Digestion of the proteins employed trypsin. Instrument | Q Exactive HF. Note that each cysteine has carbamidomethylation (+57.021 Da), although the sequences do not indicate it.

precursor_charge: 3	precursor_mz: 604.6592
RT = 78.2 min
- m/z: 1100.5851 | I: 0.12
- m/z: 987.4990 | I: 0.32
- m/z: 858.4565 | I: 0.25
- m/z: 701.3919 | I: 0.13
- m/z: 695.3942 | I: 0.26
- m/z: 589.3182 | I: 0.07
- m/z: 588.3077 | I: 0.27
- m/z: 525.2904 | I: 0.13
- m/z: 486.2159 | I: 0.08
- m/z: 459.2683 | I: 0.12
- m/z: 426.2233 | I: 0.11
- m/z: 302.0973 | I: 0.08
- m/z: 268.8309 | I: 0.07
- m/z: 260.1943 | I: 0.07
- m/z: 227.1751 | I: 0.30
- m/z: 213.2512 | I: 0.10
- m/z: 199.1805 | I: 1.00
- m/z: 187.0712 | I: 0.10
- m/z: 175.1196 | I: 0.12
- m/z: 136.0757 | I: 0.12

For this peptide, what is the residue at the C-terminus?
That is arginine (R).

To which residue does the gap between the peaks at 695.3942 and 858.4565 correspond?
That is a gap of 163.0623, so it matches tyrosine (Y) (residue mass 163.0633).

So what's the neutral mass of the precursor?
First m/z − 1.00728, then × 3: 1810.956 Da.

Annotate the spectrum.
175.1196,y1 +R
426.2233,y3 +HN
525.2904,y4 +V
695.3942,y6 +AV
858.4565,y7 +Y
987.4990,y8 +E
1100.5851,y9 +L
227.1751,b2 +LI
199.1805,a2
187.0712,int. AD
302.0973,int. DGE
136.0757,imm(Y)

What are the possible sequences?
{"LIADGELLEYAVVHNR": "99%"}